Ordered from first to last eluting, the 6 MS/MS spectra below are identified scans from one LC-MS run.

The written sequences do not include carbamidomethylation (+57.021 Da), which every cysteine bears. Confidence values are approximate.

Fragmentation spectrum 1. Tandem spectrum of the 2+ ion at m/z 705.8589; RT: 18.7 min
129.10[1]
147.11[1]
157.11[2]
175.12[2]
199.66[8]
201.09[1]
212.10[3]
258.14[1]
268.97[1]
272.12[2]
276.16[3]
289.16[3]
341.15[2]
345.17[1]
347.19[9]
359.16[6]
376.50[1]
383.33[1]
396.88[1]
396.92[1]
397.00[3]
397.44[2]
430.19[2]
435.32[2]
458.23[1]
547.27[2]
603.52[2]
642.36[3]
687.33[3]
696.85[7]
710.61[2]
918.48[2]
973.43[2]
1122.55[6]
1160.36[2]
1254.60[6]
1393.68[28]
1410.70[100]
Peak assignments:
175.12	y1
289.16	y2
973.43	y8
1254.60	y11
1122.55	b10
157.11	y1-H2O
696.85	precursor-H2O++
1410.70	precursor
Hits: {"RPLAPNTNEENR": "very likely"}
Calculated monoisotopic mass: 1409.7011 Da
Order taken from the database: P2-A4, P5-E10

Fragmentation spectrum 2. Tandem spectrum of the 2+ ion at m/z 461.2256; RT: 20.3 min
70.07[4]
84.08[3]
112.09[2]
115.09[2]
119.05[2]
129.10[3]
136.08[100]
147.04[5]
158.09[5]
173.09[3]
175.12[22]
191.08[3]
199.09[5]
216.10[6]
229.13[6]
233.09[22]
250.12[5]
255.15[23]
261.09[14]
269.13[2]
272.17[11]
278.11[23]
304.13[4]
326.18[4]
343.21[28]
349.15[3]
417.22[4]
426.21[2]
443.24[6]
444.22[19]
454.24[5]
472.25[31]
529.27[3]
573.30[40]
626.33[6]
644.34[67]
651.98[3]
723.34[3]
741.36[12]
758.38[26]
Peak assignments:
175.12	y1
272.17	y2
343.21	y3
472.25	y4
573.30	y5
644.34	y6
758.38	y7
278.11	b2
349.15	b3
158.09	y1-NH3
255.15	y2-NH3
326.18	y3-NH3
454.24	y4-H2O
626.33	y6-H2O
741.36	y7-NH3
261.09	b2-NH3
250.12	a2
173.09	internal-AT
70.07	Imm-P
112.09	Imm-R-NH3
136.08	Imm-Y
Hits: {"YNATEAPR": "near certain"}
Calculated monoisotopic mass: 920.4352 Da
Order taken from the database: none

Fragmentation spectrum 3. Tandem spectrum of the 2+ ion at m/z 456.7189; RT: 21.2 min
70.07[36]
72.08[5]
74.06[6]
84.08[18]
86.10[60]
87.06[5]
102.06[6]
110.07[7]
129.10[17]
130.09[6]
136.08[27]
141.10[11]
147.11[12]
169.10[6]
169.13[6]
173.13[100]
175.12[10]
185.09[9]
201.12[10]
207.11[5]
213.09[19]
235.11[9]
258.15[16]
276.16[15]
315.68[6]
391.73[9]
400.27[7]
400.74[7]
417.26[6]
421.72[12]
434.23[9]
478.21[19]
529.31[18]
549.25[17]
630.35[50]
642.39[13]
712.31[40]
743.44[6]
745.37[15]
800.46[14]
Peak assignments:
147.11	y1
276.16	y2
478.21	y4
549.25	y5
712.31	y6
201.12	b2
129.10	y1-H2O
130.09	y1-NH3
258.15	y2-H2O
173.13	a2
207.11	internal-YA-CO
235.11	internal-YA
84.08	Imm-K-NH3
86.10	Imm-L/I
102.06	Imm-E
136.08	Imm-Y
Hits: {"SIYASDEK": "near certain"}
Calculated monoisotopic mass: 911.4236 Da
Order taken from the database: S1-I2, S5-D6
Probably mixed in: LGTLEKPR (2+, m/z 457.28): y1 175.12, y3 400.27, y4 529.31, y5 642.39, y6 743.44, y7 800.46

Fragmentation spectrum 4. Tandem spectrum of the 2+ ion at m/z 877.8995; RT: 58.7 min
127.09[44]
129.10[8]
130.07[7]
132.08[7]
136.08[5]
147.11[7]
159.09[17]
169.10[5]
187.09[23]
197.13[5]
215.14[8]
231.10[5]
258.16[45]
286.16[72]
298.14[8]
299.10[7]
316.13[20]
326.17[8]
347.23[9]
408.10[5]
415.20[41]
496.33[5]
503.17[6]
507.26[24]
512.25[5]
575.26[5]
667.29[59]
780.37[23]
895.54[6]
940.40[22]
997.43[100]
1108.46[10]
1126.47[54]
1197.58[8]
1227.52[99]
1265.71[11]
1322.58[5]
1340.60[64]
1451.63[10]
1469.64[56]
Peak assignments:
147.11	y1
347.23	y3
507.26	y4
667.29	y5
780.37	y6
940.40	y7
997.43	y8
1126.47	y9
1227.52	y10
1340.60	y11
1469.64	y12
286.16	b2
415.20	b3
129.10	y1-H2O
1108.46	y9-H2O
1322.58	y11-H2O
1451.63	y12-H2O
258.16	a2
197.13	internal-LT-H2O
215.14	internal-LT
231.10	internal-TE
316.13	internal-WE
408.10	internal-CCS
159.09	Imm-W
Hits: {"VWELTEGCICCSLK": "near certain"}
Calculated monoisotopic mass: 1753.7837 Da
Order taken from the database: V1-W2, S12-L13

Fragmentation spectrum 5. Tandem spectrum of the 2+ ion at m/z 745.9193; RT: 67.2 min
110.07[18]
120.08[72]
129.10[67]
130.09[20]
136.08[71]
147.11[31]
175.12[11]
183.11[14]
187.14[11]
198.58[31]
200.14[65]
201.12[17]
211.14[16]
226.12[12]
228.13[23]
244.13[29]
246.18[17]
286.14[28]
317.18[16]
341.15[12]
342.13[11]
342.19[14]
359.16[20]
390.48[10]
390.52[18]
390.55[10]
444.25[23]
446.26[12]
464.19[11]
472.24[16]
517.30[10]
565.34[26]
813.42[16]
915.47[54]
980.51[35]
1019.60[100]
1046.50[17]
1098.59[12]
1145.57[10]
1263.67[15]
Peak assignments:
147.11	y1
246.18	y2
565.34	y5
1019.60	y9
244.13	b2
359.16	b3
472.24	b4
813.42	b7
1098.59	b10
129.10	y1-H2O
130.09	y1-NH3
226.12	b2-H2O
341.15	b3-H2O
342.13	b3-NH3
444.25	a4
342.19	internal-PLM
120.08	Imm-F
Hits: {"KDDLPLMITAFVK": "near certain"}
Calculated monoisotopic mass: 1489.8214 Da
Order taken from the database: K1-D2, P5-M7, T9-A10

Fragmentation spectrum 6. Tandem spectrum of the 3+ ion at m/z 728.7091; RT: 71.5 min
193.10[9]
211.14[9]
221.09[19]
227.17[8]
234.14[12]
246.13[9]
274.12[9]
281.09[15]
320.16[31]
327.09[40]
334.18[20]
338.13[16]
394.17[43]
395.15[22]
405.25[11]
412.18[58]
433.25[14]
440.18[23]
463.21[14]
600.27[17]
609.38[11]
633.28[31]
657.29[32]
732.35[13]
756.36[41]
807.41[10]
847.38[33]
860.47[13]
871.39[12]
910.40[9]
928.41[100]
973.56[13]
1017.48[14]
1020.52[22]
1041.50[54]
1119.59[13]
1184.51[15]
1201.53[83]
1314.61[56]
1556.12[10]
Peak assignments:
633.28	y6
732.35	y7
847.38	y8
1017.48	y10
211.14	b2
609.38	b5
Hits: {"IPIVWLQDTTGIDVGNDAEK": "very likely"}
Calculated monoisotopic mass: 2183.1110 Da
Order taken from the database: I1-P2, I3-W5, L6-T10, G11-I12, G15-K20

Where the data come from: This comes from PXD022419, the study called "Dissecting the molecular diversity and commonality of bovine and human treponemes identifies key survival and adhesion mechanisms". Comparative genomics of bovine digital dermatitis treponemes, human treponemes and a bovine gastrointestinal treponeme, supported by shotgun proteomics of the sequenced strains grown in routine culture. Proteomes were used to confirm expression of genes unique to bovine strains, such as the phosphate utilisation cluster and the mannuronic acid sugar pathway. Experimental condition: organism: Treponema phagedenis; material: cell pellet. Digestion: trypsin. Note that the instrument was Q Exactive.